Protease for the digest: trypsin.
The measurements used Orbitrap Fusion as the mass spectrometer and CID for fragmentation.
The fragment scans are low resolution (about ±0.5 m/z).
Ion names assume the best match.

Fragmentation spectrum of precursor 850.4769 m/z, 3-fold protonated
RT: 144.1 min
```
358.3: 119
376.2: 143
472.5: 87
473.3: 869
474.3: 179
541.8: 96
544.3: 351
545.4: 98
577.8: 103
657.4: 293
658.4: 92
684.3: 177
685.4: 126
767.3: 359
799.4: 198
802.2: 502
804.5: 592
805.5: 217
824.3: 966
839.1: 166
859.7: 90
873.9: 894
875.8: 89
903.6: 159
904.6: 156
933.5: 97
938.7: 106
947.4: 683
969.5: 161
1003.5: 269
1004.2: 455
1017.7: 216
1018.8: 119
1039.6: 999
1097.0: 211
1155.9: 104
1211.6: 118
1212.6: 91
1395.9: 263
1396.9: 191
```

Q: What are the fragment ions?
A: 376.2 -> y_1+ +K(tmt); 473.3 -> y_2+ +P; 544.3 -> y_3+ +A; 657.4 -> y_4+ +L; 804.5 -> y_5+ +F; 903.6 -> y_6+ +V; 1017.7 -> y_7+ +N; 577.8 -> y_8++ +H; 875.8 -> y_14++; 933.5 -> y_15++ +D; 1097.0 -> y_18++ +PND; 684.3 -> b_4+; 799.4 -> b_5+ +D; 969.5 -> b_7+ +GL; 541.8 -> b_8++ +L; 1211.6 -> b_9+ +E; 1395.9 -> b_11+ +LA; 767.3 -> b_12++ +H; 824.3 -> b_13++ +N; 873.9 -> b_14++ +V; 947.4 -> b_15++ +F; 1003.5 -> b_16++ +L; 358.3 -> b_1+ or y_1-H2O+; 474.3 -> y_2+ M+1; 545.4 -> y_3+ M+1; 658.4 -> y_4+ M+1; 805.5 -> y_5+ M+1; 1018.8 -> y_7+ M+1; 1212.6 -> b_9+ M+1; 1396.9 -> b_11+ M+1

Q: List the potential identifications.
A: (tmt)-QPNDDGLLELAHNVFLAPK(tmt), 99%